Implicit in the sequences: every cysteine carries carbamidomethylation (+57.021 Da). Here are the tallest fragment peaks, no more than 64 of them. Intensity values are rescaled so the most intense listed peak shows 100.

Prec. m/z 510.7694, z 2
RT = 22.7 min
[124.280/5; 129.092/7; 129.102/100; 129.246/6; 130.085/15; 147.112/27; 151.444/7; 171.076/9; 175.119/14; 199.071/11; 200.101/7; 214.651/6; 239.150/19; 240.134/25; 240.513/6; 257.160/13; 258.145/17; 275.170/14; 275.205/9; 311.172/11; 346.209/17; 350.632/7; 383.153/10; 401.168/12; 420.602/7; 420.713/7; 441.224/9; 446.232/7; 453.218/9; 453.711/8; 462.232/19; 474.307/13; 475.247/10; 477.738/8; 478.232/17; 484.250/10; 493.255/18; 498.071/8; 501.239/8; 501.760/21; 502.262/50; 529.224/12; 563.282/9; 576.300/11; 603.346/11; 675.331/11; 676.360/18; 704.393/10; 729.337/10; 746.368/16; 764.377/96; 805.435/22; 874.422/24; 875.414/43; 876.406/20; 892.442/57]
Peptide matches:
  KQSTTEAQK [near certain, 99%]
Modifications: none
Formula: C41H73N13O17
Intensity explained: 62%
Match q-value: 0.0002
Protein: Nuclear mitotic apparatus protein 1 (NUMA1, Q14980)
Protein's organism: Homo sapiens
Neutral mass: 1019.524 Da
Residues whose order the peaks leave open: S3-T4
Matched peaks:
y1: 147.112
y2: 275.170
y3: 346.209
y4: 475.247
y5: 576.300
y7: 764.377
y8: 892.442
b2: 257.160
b6: 675.331
b7: 746.368
b8: 874.422
y1-H2O: 129.102
y1-NH3: 130.085
y2-NH3: 258.145
y8-NH3: 875.414
b2-H2O: 239.150
b2-NH3: 240.134
b7-NH3: 729.337
parent-H2O 2+: 501.760
parent-NH3 2+: 502.262
int AQ: 200.101

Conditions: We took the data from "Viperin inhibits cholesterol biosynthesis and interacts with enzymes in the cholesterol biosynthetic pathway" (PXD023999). The specimen is from Homo sapiens. The study asks how the antiviral protein viperin affects cholesterol biosynthesis and which proteins it binds. FLAG-tagged viperin or empty vector was expressed in HEK293T cells, and anti-FLAG immunoprecipitates were analysed by label-free proteomics in triplicate to define the viperin interactome. Conditions of this sample: strain: HEK293T; material: cells; genotype: 3x-FLAG empty vector; treatment: anti-FLAG pull-down; extract: anti-FLAG immunoprecipitation. The digestion used trypsin. Setup: Orbitrap Fusion, HCD.